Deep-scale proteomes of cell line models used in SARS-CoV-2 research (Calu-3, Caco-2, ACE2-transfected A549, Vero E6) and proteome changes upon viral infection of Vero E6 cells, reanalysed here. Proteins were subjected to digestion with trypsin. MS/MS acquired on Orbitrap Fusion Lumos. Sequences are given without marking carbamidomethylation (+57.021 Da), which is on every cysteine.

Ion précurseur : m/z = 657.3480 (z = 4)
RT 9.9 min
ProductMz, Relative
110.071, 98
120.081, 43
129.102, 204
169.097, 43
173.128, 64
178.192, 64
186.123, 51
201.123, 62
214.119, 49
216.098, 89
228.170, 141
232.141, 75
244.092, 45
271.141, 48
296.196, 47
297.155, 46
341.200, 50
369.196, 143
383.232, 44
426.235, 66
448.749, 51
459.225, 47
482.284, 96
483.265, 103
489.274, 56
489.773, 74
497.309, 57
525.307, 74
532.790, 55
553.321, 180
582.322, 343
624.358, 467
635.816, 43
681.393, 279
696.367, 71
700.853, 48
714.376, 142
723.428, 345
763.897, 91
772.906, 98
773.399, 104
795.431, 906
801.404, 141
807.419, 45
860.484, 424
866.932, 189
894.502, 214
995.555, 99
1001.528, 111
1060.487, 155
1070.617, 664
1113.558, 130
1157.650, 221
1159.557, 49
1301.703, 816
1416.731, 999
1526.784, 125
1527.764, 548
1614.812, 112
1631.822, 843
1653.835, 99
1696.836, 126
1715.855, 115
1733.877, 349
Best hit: VPASGLGVNVTSQDGSSPLHVAALHGR, firm, 98%
Modified residues: none; Theoretical neutral mass: 2625.3623 Da; Precursor mass error: +0.2 ppm; Precursor neutral mass: 2625.363 Da; Residues the ladder does not order: V1-L6, G15-S16, P18-L19, G26-R27
Ions assigned: 1416.73 [y14+], 795.43 [b9+], 1631.82 [y16+], 1301.70 [y13+], 1070.62 [y10+], 1527.76 [y15-NH3+], 624.36 [y6+], 860.48 [y8+], 723.43 [y7+], 582.32 [b7+], 681.39 [b8+], 1157.65 [y11+], 894.50 [b10+], 866.93 [y17++], 553.32 [y5+], 369.20 [y3+], 1526.78 [y15-H2O+], 1715.86 [y17-NH3+], 1614.81 [y16-NH3+], 995.56 [b11+], 772.91 [y15++], 110.07 [immonium H], 482.28 [y4+], 763.90 [y15-H2O++], 216.10 [SQ internal], 232.14 [y2+], 525.31 [b6+], 426.24 [PASGL internal], 173.13 [VT-CO internal], 201.12 [VT internal], 497.31 [a6+], 186.12 [VN-CO internal], 214.12 [VN internal], 271.14 [GVN internal], 807.42 [y16-H2O++], 244.09 [QD internal], 169.10 [PA internal]